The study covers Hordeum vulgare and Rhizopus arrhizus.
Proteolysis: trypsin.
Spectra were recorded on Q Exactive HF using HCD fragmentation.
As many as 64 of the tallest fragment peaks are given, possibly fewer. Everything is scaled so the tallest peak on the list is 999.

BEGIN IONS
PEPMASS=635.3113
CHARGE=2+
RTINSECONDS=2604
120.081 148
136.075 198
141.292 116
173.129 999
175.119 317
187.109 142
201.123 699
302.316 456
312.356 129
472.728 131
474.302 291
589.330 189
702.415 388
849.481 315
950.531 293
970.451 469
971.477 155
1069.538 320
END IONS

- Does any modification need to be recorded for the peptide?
  Yes, it carries oxidation on M3.

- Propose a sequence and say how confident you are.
  DGM(+15.99)TFLDLSVR (0.99)

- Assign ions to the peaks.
  120.08: immonium F, 175.12: y1, 474.30: y4, 589.33: y5, 702.42: y6, 849.48: y7, 950.53: y8

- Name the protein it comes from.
  UTP--glucose-1-phosphate uridylyltransferase (G6F51_000120, A0A9P6YQ69, Rhizopus oryzae), residues 138 to 148 (shared; other genes: 2).

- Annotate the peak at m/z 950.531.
  The annotation at m/z 950.531 is y8, which stands for the last 8 residues (TFLDLSVR), charge 1+.

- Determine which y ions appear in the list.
  y1, y4, y5, y6, y7 and y8.